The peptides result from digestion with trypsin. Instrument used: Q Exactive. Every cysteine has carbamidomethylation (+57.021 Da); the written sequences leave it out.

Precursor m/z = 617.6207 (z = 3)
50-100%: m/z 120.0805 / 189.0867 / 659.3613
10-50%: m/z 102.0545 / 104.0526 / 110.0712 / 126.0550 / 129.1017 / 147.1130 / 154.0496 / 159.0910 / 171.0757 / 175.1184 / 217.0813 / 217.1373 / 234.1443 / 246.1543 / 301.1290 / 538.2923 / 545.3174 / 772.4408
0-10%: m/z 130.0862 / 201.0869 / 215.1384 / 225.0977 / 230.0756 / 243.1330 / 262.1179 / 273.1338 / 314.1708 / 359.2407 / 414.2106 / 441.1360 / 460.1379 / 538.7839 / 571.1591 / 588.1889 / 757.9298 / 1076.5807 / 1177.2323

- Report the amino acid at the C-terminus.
  Arginine, symbol R.

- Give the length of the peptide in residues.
  Peptide length = 15 residues.

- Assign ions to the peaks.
  659.36 = y5, 120.08 = imm F, 772.44 = y6, 175.12 = y1, 104.05 = imm M, 545.32 = y4, 301.13 = int NW, 102.05 = imm E, 246.15 = y2, 159.09 = imm W, 262.12 = int FN, 359.24 = y3, 273.13 = int NW-CO, 414.21 = int INW, 230.08 = b2, 588.19 = b5, 441.14 = b4-H2O, 571.16 = b5-NH3

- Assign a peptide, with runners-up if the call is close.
  1. NDNDEVFNMINWIAR (high)